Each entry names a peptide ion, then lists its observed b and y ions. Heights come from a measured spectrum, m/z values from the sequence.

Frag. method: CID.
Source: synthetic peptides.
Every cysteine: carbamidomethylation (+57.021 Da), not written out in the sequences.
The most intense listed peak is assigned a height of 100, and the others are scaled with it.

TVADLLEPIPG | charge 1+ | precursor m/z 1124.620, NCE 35
1049.59 ... 57 "b10"
952.53 ... 100 "b9"
924.50 ... 8 "y9"
853.47 ... 2 "y8"
839.45 ... 11 "b8"
742.40 ... 46 "b7"
738.44 ... 1 "y7"
625.36 ... 5 "y6"
613.36 ... 6 "b6"
512.27 ... 6 "y5"
500.27 ... 1 "b5"
383.23 ... 3 "y4"

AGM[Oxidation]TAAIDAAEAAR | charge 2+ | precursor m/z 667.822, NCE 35
1160.53 ... 7 "b13"
1089.49 ... 5 "b12"
1059.54 ... 14 "y11"
1018.45 ... 7 "b11"
958.50 ... 18 "y10"
889.41 ... 14 "b10"
887.46 ... 100 "y9"
818.37 ... 8 "b9"
816.42 ... 61 "y8"
747.33 ... 8 "b8"
703.34 ... 67 "y7"
632.31 ... 25 "b7"
603.79 ... 9 "y12++"
588.31 ... 17 "y6"
519.22 ... 15 "b6"
517.27 ... 14 "y5"
448.19 ... 18 "b5"
446.24 ... 20 "y4"
377.15 ... 4 "b4"
317.19 ... 8 "y3"
276.10 ... 3 "b3"
246.16 ... 3 "y2"

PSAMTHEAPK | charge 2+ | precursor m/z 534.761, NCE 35
971.46 ... 50 "y9"
922.41 ... 7 "b9"
884.43 ... 75 "y8"
825.36 ... 100 "b8"
813.39 ... 57 "y7"
754.32 ... 42 "b7"
682.35 ... 80 "y6"
625.28 ... 17 "b6"
581.30 ... 38 "y5"
488.22 ... 8 "b5"
486.23 ... 82 "y9++"
461.71 ... 10 "b9++"
444.25 ... 22 "y4"
442.72 ... 51 "y8++"
413.18 ... 8 "b8++"
407.20 ... 6 "y7++"
387.17 ... 11 "b4"
377.66 ... 2 "b7++"
341.68 ... 4 "y6++"
315.20 ... 33 "y3"
256.13 ... 23 "b3"
244.17 ... 43 "y2"
185.09 ... 11 "b2"

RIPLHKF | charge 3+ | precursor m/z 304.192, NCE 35
617.39 ... 2 "b5"
544.32 ... 5 "y4"
480.33 ... 14 "b4"
431.24 ... 62 "y3"
373.25 ... 28 "b6++"
367.25 ... 6 "b3"
321.19 ... 7 "y5++"
309.20 ... 2 "b5++"
294.18 ... 11 "y2"
272.67 ... 2 "y4++"
270.19 ... 100 "b2"
216.12 ... 24 "y3++"
184.13 ... 28 "b3++"
166.09 ... 4 "y1"
147.59 ... 1 "y2++"

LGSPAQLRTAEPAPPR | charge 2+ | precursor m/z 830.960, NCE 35
1486.80 ... 2 "b15"
1389.75 ... 3 "b14"
1292.70 ... 38 "b13"
1221.66 ... 2 "b12"
1124.61 ... 100 "b11"
1107.63 ... 4 "y10"
995.56 ... 5 "b10"
994.54 ... 4 "y9"
924.53 ... 2 "b9"
838.44 ... 10 "y8"
823.48 ... 7 "b8"
774.42 ... 6 "y15++"
745.91 ... 9 "y14++"
743.90 ... 4 "b15++"
737.39 ... 12 "y7"
702.39 ... 14 "y13++"
695.38 ... 2 "b14++"
667.38 ... 2 "b7"
666.36 ... 8 "y6"
653.86 ... 4 "y12++"
646.85 ... 4 "b13++"
618.35 ... 2 "y11++"
611.33 ... 2 "b12++"
554.29 ... 3 "b6"
537.31 ... 91 "y5"
498.29 ... 2 "b10++"
497.78 ... 1 "y9++"
440.26 ... 2 "y4"
426.23 ... 1 "b5"
369.22 ... 11 "y3"
272.17 ... 1 "y2"

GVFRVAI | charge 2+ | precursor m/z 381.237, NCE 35
630.37 ... 78 "b6"
605.38 ... 100 "y5"
559.34 ... 14 "b5"
460.27 ... 4 "b4"
458.31 ... 7 "y4"
352.73 ... 7 "y6++"
315.69 ... 43 "b6++"
304.17 ... 17 "b3"
303.19 ... 12 "y5++"
302.21 ... 8 "y3"
203.14 ... 8 "y2"
157.10 ... 26 "b2"
132.10 ... 22 "y1"

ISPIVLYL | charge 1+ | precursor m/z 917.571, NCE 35
804.49 ... 11 "y7"
786.48 ... 100 "b7"
717.45 ... 32 "y6"
623.41 ... 40 "b6"
510.33 ... 24 "b5"
507.32 ... 3 "y4"
411.26 ... 3 "b4"
298.18 ... 2 "b3"
295.17 ... 2 "y2"